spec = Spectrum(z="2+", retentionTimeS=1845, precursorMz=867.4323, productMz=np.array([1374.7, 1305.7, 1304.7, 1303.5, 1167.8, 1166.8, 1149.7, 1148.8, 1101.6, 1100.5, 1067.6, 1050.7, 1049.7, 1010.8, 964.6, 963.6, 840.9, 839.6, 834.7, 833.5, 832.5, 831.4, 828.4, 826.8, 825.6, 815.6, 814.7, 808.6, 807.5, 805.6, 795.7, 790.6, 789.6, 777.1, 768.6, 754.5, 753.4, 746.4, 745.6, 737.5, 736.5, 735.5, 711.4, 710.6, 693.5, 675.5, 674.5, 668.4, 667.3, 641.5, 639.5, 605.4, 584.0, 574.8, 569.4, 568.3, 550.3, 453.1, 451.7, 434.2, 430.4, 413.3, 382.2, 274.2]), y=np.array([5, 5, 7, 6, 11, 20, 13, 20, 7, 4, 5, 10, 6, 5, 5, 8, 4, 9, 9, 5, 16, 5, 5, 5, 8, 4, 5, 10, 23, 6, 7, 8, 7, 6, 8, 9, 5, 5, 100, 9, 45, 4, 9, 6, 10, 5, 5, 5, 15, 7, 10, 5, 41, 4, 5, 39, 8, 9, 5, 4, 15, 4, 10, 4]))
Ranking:
1) [Acetyl]-SDHADVSLPPQDRVR - 99%
Modifications: acetylation on the N-terminus
Observed mass: 1732.850 Da
Matched peaks: y(2) (274.2), y(3) (430.4), y(10) (1166.8), y(10)^2+ (584.0), y(11)^2+ (641.5), y(13)^2+ (745.6), b(3) (382.2), b(4) (453.1), b(5) (568.3), b(6) (667.3), b(7) (754.5), b(12) (1304.7), y(3)-17 (413.3), y(6)-17 (753.4), y(8)-17 (963.6), y(9)-18 (1049.7), y(9)-17 (1050.7), y(10)-18 (1148.8), y(13)-18^2+ (736.5), b(5)-18 (550.3), a(6) (639.5), b(5) isotope (569.4), b(6) isotope (668.4), y(10) isotope (1167.8), b(12) isotope (1305.7)

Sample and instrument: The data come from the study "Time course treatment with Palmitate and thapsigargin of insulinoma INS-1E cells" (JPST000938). The analysed material came from Rattus rattus. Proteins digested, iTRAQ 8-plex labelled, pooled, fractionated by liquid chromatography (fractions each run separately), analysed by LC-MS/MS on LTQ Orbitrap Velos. Sample conditions: material: INS-1E insulinoma cells; strain: INS-1E. Proteins were subjected to digestion with trypsin. Acquired on LTQ Orbitrap Velos with CID. Fragment tolerance: 0.5 m/z.